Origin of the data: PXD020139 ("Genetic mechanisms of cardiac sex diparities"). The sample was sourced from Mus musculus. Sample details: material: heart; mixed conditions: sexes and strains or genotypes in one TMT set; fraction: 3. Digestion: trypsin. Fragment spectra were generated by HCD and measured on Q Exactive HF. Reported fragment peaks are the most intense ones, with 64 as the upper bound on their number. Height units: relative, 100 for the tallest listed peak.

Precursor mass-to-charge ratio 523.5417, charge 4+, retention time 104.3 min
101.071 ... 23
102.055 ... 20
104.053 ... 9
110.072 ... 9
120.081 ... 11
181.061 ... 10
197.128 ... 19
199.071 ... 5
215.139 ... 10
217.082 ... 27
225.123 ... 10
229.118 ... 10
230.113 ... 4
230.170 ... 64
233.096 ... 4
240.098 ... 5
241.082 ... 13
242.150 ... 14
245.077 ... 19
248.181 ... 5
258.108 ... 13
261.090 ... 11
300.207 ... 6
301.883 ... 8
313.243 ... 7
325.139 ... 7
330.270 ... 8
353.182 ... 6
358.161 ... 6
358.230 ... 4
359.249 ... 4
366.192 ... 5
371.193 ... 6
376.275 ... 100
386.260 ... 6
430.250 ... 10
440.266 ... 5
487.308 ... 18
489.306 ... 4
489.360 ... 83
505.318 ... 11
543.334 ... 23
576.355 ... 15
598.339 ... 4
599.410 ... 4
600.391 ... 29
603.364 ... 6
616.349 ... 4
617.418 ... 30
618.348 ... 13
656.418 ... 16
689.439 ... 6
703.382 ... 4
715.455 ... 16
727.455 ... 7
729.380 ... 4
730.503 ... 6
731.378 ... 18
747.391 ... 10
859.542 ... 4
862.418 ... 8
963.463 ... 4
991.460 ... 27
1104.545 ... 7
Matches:
- DEEK[TMT6plex]MELQEIQLK[TMT6plex] (prob. 50%)
- DEEK[TMT6plex]MEIQEIQLK[TMT6plex] (prob. 50%)
Measured neutral mass: 2090.138 Da
Fragment annotation under the best match:
376.28,y1
489.36,y2
617.42,y3
730.50,y4
859.54,y5
245.08,b2
731.38,b4
366.19,b4²⁺
862.42,b5
991.46,b6
1104.55,b7
359.25,y1-NH3
599.41,y3-H2O
600.39,y3-NH3
217.08,a2
703.38,a4
963.46,a6
230.11,QE-CO internal
233.10,ME-CO internal
240.10,QE-H2O internal
242.15,LQ internal
258.11,QE internal
261.09,ME internal
353.18,ELQ-H2O internal
371.19,ELQ internal
487.31,EK[TMT6plex] internal
489.31,K[TMT6plex]M internal
598.34,EEK[TMT6plex]-H2O internal
616.35,EEK[TMT6plex] internal
618.35,EK[TMT6plex]M internal
747.39,EEK[TMT6plex]M internal
101.07,imm Q
102.06,imm E
104.05,imm M
230.17,intact tag